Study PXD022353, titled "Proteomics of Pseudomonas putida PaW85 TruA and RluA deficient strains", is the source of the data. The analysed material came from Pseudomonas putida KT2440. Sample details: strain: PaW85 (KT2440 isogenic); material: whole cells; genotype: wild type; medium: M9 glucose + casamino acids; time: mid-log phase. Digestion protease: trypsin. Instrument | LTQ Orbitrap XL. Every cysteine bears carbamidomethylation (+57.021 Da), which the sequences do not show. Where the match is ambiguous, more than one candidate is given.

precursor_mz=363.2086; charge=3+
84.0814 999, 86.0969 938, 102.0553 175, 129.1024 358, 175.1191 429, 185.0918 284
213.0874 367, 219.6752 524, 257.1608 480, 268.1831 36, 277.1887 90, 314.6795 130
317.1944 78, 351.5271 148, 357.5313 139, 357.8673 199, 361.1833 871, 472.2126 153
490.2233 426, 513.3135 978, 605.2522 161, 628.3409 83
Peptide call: KKILDEGER, 0.99
Modifications: none
Calculated monoisotopic mass: 1086.6033 Da
Precursor error: +0.6 ppm
Cleavages seen: 5 of 8
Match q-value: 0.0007
Protein match: Large ribosomal subunit assembly factor BipA (typA, Q88CY5)
Location: 589-597
Organism: Pseudomonas putida
Observed mass: 1086.604 Da
Interpreted peaks:
- y1 +R, 175.1191
- y3 +GE, 361.1833
- y4 +E, 490.2233
- y5 +D, 605.2522
- b2²⁺ +KK, 129.1024
- y4-H2O, 472.2126
- precursor-NH3³⁺, 357.5313
- K-NH3 immonium, 84.0814
- L/I immonium, 86.0969
- E immonium, 102.0553